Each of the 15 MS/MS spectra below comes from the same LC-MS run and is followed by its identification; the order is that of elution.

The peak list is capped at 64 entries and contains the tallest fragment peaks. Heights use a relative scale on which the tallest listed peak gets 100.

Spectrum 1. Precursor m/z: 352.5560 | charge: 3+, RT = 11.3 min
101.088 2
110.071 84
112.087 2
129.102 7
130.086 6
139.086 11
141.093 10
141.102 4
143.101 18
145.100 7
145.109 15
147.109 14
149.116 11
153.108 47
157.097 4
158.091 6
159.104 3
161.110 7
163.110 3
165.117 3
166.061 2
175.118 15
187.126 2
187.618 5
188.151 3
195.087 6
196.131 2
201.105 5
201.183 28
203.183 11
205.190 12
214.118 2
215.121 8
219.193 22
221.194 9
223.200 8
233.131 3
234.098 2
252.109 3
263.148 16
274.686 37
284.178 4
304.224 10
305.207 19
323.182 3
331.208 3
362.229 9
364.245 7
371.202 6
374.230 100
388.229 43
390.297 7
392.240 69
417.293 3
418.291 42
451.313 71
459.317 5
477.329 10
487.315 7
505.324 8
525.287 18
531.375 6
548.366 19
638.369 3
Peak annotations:
110.071 imm H
112.087 imm R-NH3
158.091 y1-NH3
175.118 y1
214.118 int. GGV
252.109 int. HGG
263.148 y5^2+
331.208 y3
371.202 y4-NH3
388.229 y4
390.297 a1
418.291 b1
525.287 y5
531.375 b2
638.369 y6
Ranked matches:
1. [+304.2054]-LIHGGVR | 90%

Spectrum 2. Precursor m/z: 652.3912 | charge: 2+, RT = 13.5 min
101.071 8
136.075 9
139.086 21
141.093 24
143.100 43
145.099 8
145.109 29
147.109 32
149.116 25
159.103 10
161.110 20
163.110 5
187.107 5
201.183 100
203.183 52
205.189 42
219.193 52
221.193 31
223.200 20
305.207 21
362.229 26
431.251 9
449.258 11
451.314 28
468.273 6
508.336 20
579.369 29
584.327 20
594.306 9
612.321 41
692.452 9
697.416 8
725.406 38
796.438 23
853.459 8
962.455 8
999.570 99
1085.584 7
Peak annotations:
136.075 imm Y
305.207 intact tag
362.229 b1
431.251 b2-H2O
449.258 b2
451.314 y1
508.336 y2
579.369 y3
584.327 a3
594.306 b3-H2O
612.321 b3
692.452 y4
725.406 b4
796.438 b5
853.459 b6
Ranked matches:
1. [+304.2054]-GSYLAGK[+304.2054] | 99%

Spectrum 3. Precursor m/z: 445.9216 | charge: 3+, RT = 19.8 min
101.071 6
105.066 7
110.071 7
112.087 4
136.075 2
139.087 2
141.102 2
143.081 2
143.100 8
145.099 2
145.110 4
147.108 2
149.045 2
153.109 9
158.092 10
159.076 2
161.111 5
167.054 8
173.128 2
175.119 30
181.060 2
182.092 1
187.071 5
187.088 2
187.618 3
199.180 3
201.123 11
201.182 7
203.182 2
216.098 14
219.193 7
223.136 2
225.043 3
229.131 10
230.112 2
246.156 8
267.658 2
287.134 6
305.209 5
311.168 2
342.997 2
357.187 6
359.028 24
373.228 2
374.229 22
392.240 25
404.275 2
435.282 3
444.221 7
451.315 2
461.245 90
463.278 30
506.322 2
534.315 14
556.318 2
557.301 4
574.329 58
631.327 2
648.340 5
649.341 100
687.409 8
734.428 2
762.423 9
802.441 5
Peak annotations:
101.071 imm Q
112.087 imm R-NH3
143.081 int. AA
158.092 y1-NH3
159.076 int. AD-CO
173.128 int. IS-CO
175.119 y1
187.071 int. AD
201.123 int. IS
216.098 int. SQ
229.131 y2-NH3
246.156 y2
287.134 int. SQA
305.209 intact tag
357.187 y3-NH3
392.240 b1
435.282 a2
444.221 y4-NH3
461.245 y4
463.278 b2
506.322 a3
534.315 b3
556.318 y5-H2O
557.301 y5-NH3
574.329 y5
631.327 b4-H2O
649.341 b4
687.409 y6
734.428 a5
762.423 b5
802.441 y7
Ranked matches:
1. [+304.2054]-SAADLISQAR | 99%

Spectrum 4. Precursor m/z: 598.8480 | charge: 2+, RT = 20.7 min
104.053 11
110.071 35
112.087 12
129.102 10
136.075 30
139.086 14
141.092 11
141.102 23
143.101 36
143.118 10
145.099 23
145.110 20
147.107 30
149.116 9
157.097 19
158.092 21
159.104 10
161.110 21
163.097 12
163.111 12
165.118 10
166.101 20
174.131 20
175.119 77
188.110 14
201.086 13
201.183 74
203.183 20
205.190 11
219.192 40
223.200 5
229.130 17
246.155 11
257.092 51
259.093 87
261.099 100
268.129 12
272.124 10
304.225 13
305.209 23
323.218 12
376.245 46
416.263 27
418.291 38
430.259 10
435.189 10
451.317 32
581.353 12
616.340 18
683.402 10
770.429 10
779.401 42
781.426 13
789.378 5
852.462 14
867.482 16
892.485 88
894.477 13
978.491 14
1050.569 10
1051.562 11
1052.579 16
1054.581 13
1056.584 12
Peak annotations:
112.087 imm R-NH3
136.075 imm Y
158.092 y1-NH3
175.119 y1
229.130 y2-NH3
246.155 y2
272.124 int. AEA
305.209 intact tag
416.263 y4
418.291 b1
435.189 int. YAEA
581.353 b2
616.340 y6
779.401 y7
781.426 b4
852.462 b5
Ranked matches:
1. [+304.2054]-LYAEAVAR | 99%

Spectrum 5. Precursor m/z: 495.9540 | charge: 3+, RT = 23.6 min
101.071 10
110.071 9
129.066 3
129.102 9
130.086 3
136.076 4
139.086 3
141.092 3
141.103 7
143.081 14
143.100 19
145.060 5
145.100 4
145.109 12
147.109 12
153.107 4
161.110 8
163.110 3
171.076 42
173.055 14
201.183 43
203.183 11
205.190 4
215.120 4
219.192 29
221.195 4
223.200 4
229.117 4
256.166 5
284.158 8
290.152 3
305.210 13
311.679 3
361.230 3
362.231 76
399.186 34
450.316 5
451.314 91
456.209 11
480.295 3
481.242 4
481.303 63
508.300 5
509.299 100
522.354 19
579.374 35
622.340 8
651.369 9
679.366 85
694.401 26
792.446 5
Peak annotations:
136.076 imm Y
305.210 intact tag
362.231 b1
451.314 y1
522.354 y2
579.374 y3
622.340 b3
651.369 a4
679.366 b4
694.401 y4
792.446 b5
Ranked matches:
1. [+304.2054]-GYPGLDGAK[+304.2054] | 99%

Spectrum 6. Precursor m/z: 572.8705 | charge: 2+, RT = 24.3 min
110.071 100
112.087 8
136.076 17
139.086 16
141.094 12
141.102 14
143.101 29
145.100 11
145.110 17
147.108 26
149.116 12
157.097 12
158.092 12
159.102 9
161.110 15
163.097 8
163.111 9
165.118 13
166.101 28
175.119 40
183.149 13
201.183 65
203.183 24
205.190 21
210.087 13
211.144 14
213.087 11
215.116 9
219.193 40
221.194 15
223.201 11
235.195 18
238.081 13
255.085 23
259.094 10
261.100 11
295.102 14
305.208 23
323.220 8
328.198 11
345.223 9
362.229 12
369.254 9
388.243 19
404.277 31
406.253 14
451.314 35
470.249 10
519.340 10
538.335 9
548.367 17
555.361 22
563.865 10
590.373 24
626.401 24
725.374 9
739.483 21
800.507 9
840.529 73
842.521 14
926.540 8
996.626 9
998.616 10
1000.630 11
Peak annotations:
112.087 imm R-NH3
158.092 y1-NH3
175.119 y1
215.116 y2-NH3
328.198 y3-NH3
345.223 y3
406.253 b1
519.340 b2
538.335 y5-NH3
555.361 y5
563.865 precursor-H2O^2+
590.373 b3
626.401 y6
739.483 y7
800.507 b5
Ranked matches:
1. [+304.2054]-TIAPIIGR | 98%

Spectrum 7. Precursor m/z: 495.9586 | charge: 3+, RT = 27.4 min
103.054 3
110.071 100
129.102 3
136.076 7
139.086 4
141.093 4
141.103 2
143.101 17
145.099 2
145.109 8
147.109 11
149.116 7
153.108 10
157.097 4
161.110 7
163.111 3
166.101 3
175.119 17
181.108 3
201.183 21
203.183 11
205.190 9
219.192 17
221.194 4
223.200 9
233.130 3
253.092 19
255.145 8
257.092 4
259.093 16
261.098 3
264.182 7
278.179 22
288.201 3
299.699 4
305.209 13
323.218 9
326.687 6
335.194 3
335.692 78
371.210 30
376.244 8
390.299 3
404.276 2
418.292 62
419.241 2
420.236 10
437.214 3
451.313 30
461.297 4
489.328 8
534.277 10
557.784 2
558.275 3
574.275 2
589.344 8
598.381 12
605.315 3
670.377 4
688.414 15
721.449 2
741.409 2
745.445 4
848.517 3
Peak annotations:
110.071 imm H
253.092 int. HD
278.179 b2^2+
305.209 intact tag
326.687 b3-H2O^2+
335.692 b3^2+
371.210 b4^2+
390.299 a1
418.292 b1
451.313 y1
598.381 y2
670.377 b3
741.409 b4
745.445 y3
Ranked matches:
1. [+304.2054]-LHDAFFK[+304.2054] | 98%

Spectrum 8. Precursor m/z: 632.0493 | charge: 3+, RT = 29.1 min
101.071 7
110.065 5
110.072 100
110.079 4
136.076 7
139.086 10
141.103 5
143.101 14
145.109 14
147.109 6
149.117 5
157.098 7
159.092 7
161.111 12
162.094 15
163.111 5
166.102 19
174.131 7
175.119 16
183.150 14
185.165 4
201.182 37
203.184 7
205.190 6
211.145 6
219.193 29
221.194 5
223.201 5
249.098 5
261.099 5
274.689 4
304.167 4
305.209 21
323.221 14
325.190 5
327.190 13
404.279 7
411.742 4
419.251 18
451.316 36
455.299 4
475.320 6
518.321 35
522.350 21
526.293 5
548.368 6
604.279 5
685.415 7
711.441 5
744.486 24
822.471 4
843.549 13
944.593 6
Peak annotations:
101.071 imm Q
110.072 imm H
136.076 imm Y
305.209 intact tag
411.742 y4^2+
419.251 b1
451.316 y1
518.321 b2
522.350 y2
526.293 y6^2+
685.415 y3
744.486 b4
822.471 y4
843.549 b5
944.593 b6
Ranked matches:
1. [+304.2054]-NVLLVTQHYAK[+304.2054] | 99%

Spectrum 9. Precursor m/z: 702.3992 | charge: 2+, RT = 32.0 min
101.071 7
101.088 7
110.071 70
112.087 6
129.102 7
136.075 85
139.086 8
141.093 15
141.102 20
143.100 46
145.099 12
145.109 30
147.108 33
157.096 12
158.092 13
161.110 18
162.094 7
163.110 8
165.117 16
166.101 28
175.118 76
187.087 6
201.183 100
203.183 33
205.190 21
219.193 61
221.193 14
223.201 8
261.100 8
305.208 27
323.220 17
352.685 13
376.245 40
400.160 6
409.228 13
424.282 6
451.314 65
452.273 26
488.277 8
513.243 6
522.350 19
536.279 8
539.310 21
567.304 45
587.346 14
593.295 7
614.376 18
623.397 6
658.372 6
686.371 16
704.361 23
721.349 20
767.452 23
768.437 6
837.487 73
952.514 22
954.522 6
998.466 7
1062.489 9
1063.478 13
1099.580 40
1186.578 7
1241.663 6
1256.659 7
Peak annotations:
110.071 imm H
112.087 imm R-NH3
158.092 y1-NH3
175.118 y1
305.208 intact tag
409.228 b4^2+
424.282 a1
452.273 b1
488.277 y4
539.310 a2
567.304 b2
587.346 y5
704.361 b3
837.487 y7
952.514 y8
Ranked matches:
1. [+304.2054]-FDHLVAIER | 98%

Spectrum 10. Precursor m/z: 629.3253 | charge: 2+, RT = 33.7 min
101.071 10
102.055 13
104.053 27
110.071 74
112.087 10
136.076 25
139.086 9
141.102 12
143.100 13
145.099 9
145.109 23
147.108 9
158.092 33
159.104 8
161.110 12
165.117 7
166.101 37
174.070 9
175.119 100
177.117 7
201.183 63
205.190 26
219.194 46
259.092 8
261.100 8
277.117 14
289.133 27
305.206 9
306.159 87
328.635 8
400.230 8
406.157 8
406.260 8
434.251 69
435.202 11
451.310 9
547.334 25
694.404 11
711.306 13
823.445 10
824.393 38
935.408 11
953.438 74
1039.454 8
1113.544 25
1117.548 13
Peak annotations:
102.055 imm E
104.053 imm M
112.087 imm R-NH3
158.092 y1-NH3
175.119 y1
259.092 int. EE
277.117 int. FE
289.133 y2-NH3
306.159 y2
406.157 int. FEE
406.260 a1
434.251 b1
435.202 y3
547.334 b2
694.404 b3
711.306 y5
823.445 b4
824.393 y6
Ranked matches:
1. [+304.2054]-EIFEEMR | 95%

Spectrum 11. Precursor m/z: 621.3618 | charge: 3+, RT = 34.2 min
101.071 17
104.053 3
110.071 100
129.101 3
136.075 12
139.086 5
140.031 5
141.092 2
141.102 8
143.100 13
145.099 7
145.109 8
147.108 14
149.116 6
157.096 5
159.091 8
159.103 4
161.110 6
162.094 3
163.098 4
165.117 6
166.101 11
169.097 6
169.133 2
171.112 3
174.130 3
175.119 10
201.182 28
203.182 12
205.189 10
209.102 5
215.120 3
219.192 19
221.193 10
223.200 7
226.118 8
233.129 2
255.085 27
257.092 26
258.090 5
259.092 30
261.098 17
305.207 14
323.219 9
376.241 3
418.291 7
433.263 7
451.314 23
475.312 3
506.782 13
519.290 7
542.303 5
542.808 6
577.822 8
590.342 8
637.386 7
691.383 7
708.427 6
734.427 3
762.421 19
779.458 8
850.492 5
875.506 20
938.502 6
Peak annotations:
110.071 imm H
159.091 imm W
305.207 intact tag
418.291 b1
451.314 y1
475.312 b2
506.782 b7^2+
542.303 b8^2+
542.808 b8^2+ 13C
577.822 b9^2+
590.342 b3
637.386 y2
691.383 b4
708.427 y3
734.427 a5
762.421 b5
779.458 y4
850.492 y5
875.506 b6
Ranked matches:
1. [+304.2054]-LGDTALHAAAWK[+304.2054] | 99%

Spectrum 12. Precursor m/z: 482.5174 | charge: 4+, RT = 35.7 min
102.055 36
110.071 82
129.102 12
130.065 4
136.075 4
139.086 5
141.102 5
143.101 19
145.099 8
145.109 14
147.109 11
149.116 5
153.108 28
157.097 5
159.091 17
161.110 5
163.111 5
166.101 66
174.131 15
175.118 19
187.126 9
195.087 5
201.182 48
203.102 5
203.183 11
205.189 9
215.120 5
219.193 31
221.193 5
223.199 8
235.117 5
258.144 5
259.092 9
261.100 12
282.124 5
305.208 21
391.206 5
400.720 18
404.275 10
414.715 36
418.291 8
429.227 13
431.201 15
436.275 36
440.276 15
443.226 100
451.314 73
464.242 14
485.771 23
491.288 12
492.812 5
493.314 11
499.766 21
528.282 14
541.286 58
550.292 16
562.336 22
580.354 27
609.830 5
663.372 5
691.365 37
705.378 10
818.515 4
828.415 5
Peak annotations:
102.055 imm E
110.071 imm H
159.091 imm W
195.087 int. HG
305.208 intact tag
414.715 b4^2+
443.226 b5^2+
451.314 y1
491.288 b1
499.766 b6^2+
541.286 b7-H2O^2+
550.292 b7^2+
580.354 y2
663.372 a3
691.365 b3
828.415 b4
Ranked matches:
1. [+304.2054]-WAEHGLTFTEK[+304.2054] | 99%

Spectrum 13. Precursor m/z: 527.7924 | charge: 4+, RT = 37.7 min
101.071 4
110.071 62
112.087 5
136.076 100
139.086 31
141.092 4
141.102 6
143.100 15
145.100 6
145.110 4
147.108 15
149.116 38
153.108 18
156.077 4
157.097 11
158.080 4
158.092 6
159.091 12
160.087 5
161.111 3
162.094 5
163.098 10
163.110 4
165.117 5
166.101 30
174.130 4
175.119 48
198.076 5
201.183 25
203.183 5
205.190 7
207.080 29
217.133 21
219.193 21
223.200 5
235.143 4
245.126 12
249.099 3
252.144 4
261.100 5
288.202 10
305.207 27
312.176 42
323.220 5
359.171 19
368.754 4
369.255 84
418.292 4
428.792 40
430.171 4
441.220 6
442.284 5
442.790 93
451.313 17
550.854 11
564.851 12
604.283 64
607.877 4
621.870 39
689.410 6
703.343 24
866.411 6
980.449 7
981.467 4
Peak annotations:
110.071 imm H
112.087 imm R-NH3
136.076 imm Y
158.092 y1-NH3
175.119 y1
217.133 int. FP-CO
245.126 int. FP
312.176 y2
359.171 int. PFN
369.255 b1^2+
430.171 int. YEH
441.220 y3
442.790 b2^2+
564.851 b4^2+
604.283 y4
621.870 b5^2+
703.343 y5
866.411 y6
980.449 y7
Ranked matches:
1. [+304.2054]-K[+304.2054]FPFNYVYEHR | 99%

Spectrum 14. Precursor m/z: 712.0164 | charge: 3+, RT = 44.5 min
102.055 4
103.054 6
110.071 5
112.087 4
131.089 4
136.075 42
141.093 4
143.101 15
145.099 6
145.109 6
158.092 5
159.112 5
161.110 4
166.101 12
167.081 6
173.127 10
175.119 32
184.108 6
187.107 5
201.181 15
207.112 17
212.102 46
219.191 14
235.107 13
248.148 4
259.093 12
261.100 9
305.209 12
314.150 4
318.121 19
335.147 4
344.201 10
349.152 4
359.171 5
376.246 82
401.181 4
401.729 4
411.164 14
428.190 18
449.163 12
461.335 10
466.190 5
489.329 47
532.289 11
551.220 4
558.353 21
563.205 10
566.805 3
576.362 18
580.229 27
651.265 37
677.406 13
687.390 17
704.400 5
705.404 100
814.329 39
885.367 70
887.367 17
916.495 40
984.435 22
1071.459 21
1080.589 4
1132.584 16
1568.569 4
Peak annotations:
102.055 imm E
112.087 imm R-NH3
136.075 imm Y
158.092 y1-NH3
159.112 int. SV-CO
175.119 y1
184.108 int. PN-CO
187.107 int. SV
207.112 int. FS-CO
212.102 int. PN
235.107 int. FS
305.209 intact tag
318.121 y2-NH3
335.147 y2
359.171 int. PNF
376.246 b1
449.163 y3-NH3
461.335 a2
466.190 y3
489.329 b2
558.353 b3-H2O
563.205 y4-NH3
576.362 b3
580.229 y4
651.265 y5
677.406 a4
687.390 b4-H2O
705.404 b4
814.329 y6
885.367 y7
916.495 b6
984.435 y8
1071.459 y9
1132.584 b8-H2O
Ranked matches:
1. [+304.2054]-AISEPNFSVAYANMC[+57.0215]R | 99%

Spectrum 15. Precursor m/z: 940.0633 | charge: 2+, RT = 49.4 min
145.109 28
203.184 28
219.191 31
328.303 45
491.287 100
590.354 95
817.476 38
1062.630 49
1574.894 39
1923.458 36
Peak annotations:
491.287 b1
590.354 b2
817.476 b4
1062.630 y8
Ranked matches:
1. [+304.2054]-WVINPSGGLISK[+304.2054] | 90%

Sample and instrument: Protein cleavage by trypsin. The instrument was Q Exactive.